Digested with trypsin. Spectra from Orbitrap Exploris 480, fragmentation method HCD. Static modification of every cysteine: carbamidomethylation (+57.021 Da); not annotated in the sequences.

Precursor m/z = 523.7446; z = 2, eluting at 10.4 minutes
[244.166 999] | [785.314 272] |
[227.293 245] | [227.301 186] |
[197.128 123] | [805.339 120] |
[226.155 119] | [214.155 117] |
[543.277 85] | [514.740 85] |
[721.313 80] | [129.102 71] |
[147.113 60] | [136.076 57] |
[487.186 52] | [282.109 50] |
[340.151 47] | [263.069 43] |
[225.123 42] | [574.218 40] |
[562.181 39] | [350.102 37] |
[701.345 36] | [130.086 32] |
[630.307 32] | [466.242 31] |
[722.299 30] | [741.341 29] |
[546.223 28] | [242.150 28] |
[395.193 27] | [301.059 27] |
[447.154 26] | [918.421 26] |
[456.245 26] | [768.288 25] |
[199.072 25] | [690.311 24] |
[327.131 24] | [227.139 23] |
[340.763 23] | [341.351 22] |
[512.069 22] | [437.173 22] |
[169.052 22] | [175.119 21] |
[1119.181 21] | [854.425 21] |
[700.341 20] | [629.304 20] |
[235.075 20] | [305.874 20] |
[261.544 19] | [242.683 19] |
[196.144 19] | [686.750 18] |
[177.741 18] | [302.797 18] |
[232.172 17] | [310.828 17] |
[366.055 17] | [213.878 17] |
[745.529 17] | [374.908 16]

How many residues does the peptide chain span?
It contains 9 residues.

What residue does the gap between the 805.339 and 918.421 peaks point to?
With a residue mass of 113.084, leucine or isoleucine (L/I) matches the gap of 113.082.

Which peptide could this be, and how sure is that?
QLDM[+15.9949]SPDPK
Assignment confidence: 0.99
Other contenders: none close

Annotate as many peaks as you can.
147.113 → y1 +K
244.166 → y2 +P
456.245 → y4 +PD
543.277 → y5 +S
690.311 → y6 +M[+15.9949]
805.339 → y7 +D
918.421 → y8 +L
242.150 → b2 +QL
129.102 → y1-H2O
130.086 → y1-NH3
226.155 → y2-H2O
227.139 → y2-NH3
741.341 → y7-CH4SO
854.425 → y8-CH4SO
225.123 → b2-NH3
340.151 → b3-NH3
487.186 → b4-NH3
574.218 → b5-NH3
785.314 → b7-H2O
214.155 → a2
514.740 → precursor-H2O(2+)
235.075 → internal-M[+15.9949]S
263.069 → internal-DM[+15.9949]
350.102 → internal-DM[+15.9949]S
447.154 → internal-DM[+15.9949]SP

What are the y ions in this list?
y1, y2, y4, y5, y6, y7 and y8.

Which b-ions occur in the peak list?
b2.

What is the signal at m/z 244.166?
The peak at m/z 244.166 is assigned to y2, which represents the last 2 residues (PK), charge 1+.